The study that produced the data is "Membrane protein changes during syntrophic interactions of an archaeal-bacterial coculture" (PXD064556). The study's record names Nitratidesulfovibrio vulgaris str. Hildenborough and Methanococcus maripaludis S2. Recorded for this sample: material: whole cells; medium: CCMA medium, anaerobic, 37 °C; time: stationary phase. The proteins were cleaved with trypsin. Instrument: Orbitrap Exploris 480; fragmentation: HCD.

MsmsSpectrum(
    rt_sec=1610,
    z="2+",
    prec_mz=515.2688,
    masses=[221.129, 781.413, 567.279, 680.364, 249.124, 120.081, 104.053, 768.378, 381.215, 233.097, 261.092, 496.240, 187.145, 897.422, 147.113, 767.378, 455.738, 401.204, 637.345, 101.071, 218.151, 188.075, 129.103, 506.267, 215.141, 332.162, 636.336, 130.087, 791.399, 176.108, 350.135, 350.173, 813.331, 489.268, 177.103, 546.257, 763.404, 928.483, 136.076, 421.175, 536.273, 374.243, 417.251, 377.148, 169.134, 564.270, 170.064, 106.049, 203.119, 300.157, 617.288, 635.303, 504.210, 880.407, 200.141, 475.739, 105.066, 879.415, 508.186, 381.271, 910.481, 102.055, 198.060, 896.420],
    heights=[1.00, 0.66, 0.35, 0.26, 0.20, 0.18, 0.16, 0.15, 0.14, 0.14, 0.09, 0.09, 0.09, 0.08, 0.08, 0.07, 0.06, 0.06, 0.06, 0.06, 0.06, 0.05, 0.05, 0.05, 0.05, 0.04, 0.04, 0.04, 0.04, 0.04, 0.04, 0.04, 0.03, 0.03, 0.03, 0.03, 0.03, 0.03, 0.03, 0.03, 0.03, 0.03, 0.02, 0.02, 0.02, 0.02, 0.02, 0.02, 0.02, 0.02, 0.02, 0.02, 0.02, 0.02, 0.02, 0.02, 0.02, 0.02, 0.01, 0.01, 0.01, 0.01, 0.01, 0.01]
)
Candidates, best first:
#1 TFTIADYAK: 0.99
PTMs: none
Elemental formula: C48H72N10O15
Monoisotopic mass: 1028.5179 Da
Intensity explained: 71%
Protein match: S-layer protein (slp, Q6M088)
Taxon: Methanococcus maripaludis
Neutral mass: 1028.523 Da
Order not shown by the fragments: none
Peak assignments: imm(F) (120.081); y1-H2O (129.103); y1-NH3 (130.087); imm(Y) (136.076); y1 (147.113); internal TI-CO (187.145); y2-H2O (200.141); internal TI (215.141); y2 (218.151); a2 (221.129); b2 (249.124); internal IAD (300.157); b3-H2O (332.162); internal ADY (350.135); b3 (350.173); y3 (381.215); internal TIAD (401.204); internal ADYA (421.175); y8-H2O²⁺ (455.738); y4 (496.240); precursor-H2O²⁺ (506.267); y5 (567.279); y6 (680.364); y7-H2O (763.404); y7 (781.413); y8 (928.483)
Probable second peptide in the scan: MEMFDNIK, 2+, precursor 514.24. Ions: b2 (261.092); y3 (374.243); y4 (489.268); y5 (636.336); y6 (767.378); y7 (896.420)